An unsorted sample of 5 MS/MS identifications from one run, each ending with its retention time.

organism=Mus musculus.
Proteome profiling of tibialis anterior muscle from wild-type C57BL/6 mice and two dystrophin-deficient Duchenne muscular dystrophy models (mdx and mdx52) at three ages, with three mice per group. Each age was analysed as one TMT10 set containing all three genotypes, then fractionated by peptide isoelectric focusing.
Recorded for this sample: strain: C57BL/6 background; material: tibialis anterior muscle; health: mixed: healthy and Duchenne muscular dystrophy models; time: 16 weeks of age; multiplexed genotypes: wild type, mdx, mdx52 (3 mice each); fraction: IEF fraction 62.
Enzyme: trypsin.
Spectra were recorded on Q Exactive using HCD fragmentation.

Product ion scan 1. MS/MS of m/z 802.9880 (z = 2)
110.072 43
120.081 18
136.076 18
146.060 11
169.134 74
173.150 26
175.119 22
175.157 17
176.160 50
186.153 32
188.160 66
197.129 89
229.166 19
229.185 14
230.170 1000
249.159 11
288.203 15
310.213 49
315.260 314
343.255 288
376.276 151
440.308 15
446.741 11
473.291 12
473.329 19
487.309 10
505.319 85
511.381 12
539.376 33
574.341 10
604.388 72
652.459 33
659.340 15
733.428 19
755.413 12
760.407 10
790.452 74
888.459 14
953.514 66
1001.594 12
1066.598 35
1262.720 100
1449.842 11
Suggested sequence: [TMT6plex]-IPVLYGEVEK[TMT6plex]
Confidence: 0.99
Matched peaks: 230.170 (intact tag), 315.260 (a1), 343.255 (b1), 376.276 (y1), 1262.720 (y9), 197.129 (int(PV)), 505.319 (y2), 169.134 (int(PV-28)), 790.452 (y5), 604.388 (y3), 953.514 (y6), 310.213 (int(PVL)), 1066.598 (y7), 539.376 (b3), 652.459 (b4), 733.428 (y4), 136.076 (imm(Y)), 659.340 (int(PVLYGE)), 440.308 (b2), 1001.594 (b7), 511.381 (a3), 487.309 (y2-18)
Retention time: 52.4 min

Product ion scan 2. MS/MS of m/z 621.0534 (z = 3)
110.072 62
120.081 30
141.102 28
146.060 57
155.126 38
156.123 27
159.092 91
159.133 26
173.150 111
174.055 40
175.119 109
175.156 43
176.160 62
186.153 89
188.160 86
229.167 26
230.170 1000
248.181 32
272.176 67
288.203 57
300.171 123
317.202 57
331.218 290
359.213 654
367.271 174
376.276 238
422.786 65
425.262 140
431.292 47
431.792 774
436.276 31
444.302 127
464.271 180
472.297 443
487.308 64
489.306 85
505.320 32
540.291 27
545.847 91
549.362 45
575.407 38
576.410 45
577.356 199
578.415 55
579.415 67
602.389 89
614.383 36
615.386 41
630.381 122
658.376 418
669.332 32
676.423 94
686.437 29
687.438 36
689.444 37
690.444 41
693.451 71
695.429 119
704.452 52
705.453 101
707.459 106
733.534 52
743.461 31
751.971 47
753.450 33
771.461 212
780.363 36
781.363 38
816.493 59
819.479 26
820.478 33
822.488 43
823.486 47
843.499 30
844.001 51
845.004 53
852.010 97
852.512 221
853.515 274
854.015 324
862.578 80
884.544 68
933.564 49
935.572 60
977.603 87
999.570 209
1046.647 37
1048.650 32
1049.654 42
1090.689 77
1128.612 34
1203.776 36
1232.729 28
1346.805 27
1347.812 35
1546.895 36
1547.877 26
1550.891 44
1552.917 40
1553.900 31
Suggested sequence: [TMT6plex]-ELWIIDEK[TMT6plex]K[TMT6plex]
Confidence: 0.99
Matched peaks: 230.170 (intact tag), 431.792 (y3^2+), 359.213 (b1), 472.297 (b2), 658.376 (b3), 331.218 (a1), 376.276 (y1), 771.461 (b4), 999.570 (b6), 367.271 (y2^2+), 444.302 (a2), 300.171 (int(LW)), 630.381 (a3), 695.429 (y7^2+), 545.847 (y5^2+), 159.092 (imm(W)), 602.389 (y6^2+), 977.603 (y4), 489.306 (y4^2+), 862.578 (y3), 1090.689 (y5), 884.544 (b5), 272.176 (int(LW-28)), 422.786 (y3-18^2+), 487.308 (int(EK[TMT6plex])), 733.534 (y2), 751.971 (y8^2+), 1203.776 (y6), 1128.612 (b7), 753.450 (b4-18), 743.461 (y8-17^2+)
Retention time: 48.7 min

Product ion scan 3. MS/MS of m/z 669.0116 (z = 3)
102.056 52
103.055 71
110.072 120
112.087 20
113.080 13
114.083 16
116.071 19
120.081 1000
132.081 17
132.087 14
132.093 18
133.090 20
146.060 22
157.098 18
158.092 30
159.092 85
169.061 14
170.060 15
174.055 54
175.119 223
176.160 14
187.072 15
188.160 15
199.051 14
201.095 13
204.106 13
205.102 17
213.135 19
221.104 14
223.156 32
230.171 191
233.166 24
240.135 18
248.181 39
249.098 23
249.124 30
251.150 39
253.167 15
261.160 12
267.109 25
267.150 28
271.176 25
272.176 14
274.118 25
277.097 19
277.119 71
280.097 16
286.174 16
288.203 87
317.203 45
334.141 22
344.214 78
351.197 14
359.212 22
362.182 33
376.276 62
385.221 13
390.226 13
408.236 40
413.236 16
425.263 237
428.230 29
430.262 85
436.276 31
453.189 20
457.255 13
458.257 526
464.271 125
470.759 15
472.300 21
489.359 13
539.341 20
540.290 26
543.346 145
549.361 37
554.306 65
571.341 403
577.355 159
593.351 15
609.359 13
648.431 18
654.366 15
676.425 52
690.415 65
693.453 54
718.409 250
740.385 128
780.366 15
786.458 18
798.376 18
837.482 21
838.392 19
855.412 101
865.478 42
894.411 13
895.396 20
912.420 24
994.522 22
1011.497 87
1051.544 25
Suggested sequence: [TMT6plex]-NNLFFEGVDWEHIR
Confidence: 0.99
Matched peaks: 120.081 (imm(F)), 458.257 (b2), 571.341 (b3), 718.409 (b4), 425.263 (y3), 175.119 (y1), 230.171 (intact tag), 543.346 (a3), 740.385 (y5), 110.072 (imm(H)), 855.412 (y6), 288.203 (y2), 1011.497 (y8), 159.092 (imm(W)), 430.262 (a2), 344.214 (b1), 277.119 (int(FE)), 690.415 (a4), 554.306 (y4), 102.056 (imm(E)), 865.478 (b5), 408.236 (y3-17), 251.150 (int(HI)), 362.182 (y5-17^2+), 223.156 (int(HI-28)), 249.124 (int(FE-28)), 158.092 (y1-17), 1051.544 (b7), 271.176 (y2-17), 267.109 (int(EH)), 233.166 (int(LF-28)), 249.098 (int(EH-18)), 334.141 (int(FEG)), 994.522 (b6), 837.482 (a5), 453.189 (int(WEH)), 112.087 (imm(R-17)), 838.392 (y6-17), 213.135 (y3^2+), 157.098 (int(GV)), 187.072 (int(EG)), 169.061 (int(EG-18)), 261.160 (int(LF))
Retention time: 54.1 min

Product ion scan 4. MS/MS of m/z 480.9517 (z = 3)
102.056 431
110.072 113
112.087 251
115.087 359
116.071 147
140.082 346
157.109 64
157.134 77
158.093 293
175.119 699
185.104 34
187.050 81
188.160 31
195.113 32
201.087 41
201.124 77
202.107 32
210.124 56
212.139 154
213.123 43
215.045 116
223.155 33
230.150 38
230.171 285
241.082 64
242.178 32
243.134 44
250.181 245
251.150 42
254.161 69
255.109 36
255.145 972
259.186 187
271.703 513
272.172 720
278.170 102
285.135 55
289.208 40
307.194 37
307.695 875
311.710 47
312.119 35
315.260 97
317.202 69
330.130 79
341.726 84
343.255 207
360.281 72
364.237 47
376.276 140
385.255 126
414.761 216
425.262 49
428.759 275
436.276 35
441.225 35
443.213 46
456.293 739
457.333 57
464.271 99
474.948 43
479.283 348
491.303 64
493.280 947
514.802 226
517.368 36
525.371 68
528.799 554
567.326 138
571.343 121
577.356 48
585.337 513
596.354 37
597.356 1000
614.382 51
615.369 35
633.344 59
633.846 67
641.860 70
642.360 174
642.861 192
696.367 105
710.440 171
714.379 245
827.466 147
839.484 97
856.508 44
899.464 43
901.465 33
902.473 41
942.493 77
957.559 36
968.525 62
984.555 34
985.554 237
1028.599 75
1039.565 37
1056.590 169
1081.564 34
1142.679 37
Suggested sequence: [TMT6plex]-IRDIEEAIPR
Confidence: 0.99
Matched peaks: 597.356 (b3-17), 255.145 (y2-17), 493.280 (b6^2+), 307.695 (b3^2+), 456.293 (y4), 272.172 (y2), 175.119 (y1), 528.799 (b7^2+), 585.337 (y5), 102.056 (imm(E)), 158.093 (y1-17), 230.171 (intact tag), 428.759 (b5^2+), 112.087 (imm(R-17)), 250.181 (b2^2+), 714.379 (y6), 985.554 (b6), 343.255 (b1), 710.440 (b4-17), 1056.590 (b7), 827.466 (y7), 567.326 (y5-18), 385.255 (y3), 696.367 (y6-18), 315.260 (a1), 839.484 (b5-17), 330.130 (int(EEA)), 942.493 (y8), 1028.599 (a7), 254.161 (y2-18), 157.109 (y1-18), 968.525 (b6-17), 614.382 (b3), 364.237 (b4^2+), 443.213 (int(IEEA)), 243.134 (int(IE)), 856.508 (b5), 474.948 (parent-18^3+), 201.087 (int(EA)), 1039.565 (b7-17), 957.559 (a6), 312.119 (int(EEA-18)), 1081.564 (y9-17)
Retention time: 42.0 min

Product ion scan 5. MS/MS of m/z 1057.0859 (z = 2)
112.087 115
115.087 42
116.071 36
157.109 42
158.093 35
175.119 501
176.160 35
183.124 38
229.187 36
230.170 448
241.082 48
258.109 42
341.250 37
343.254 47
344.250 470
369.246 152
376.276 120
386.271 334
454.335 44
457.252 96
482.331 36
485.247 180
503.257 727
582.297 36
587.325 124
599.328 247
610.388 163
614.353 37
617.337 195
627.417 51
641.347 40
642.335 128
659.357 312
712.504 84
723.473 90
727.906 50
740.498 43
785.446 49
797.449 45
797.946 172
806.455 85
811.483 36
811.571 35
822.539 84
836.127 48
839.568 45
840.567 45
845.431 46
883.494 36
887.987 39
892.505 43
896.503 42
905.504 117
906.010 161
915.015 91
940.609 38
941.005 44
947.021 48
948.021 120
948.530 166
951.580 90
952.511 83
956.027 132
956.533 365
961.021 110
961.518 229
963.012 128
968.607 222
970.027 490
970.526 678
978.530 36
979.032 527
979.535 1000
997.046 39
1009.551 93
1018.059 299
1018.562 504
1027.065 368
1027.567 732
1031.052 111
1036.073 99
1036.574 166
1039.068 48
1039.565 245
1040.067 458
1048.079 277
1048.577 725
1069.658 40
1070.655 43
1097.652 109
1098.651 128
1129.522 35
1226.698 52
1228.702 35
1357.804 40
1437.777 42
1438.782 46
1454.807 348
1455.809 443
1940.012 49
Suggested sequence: [TMT6plex]-RIQLVEEELDRAQER
Confidence: 0.99
Matched peaks: 503.257 (y4), 1048.577 (parent-17^2+), 970.526 (b14^2+ 13C), 175.119 (y1), 970.027 (b14^2+), 230.170 (intact tag), 1455.809 (b10 13C), 1454.807 (b10), 386.271 (b1), 659.357 (y5), 1048.079 (parent-18^2+), 961.518 (b14-17^2+), 968.607 (b6), 485.247 (y4-18), 610.388 (b3-17), 906.010 (b13^2+ 13C), 1098.651 (b7 13C), 642.335 (y5-17), 905.504 (b13^2+), 112.087 (imm(R-17)), 961.021 (b14-18^2+), 1097.652 (b7), 723.473 (b4-17), 951.580 (b6-17), 712.504 (a4), 822.539 (b5-17), 1226.698 (b8), 627.417 (b3), 727.906 (b10^2+), 1438.782 (b10-17 13C), 797.449 (b11-17^2+), 840.567 (b5 13C), 839.568 (b5), 740.498 (b4), 1070.655 (a7 13C), 896.503 (b13-18^2+), 157.109 (y1-18), 1437.777 (b10-17), 1069.658 (a7), 641.347 (y5-18), 940.609 (a6), 482.331 (b2-17), 811.571 (a5), 158.093 (y1-17)
Retention time: 37.9 min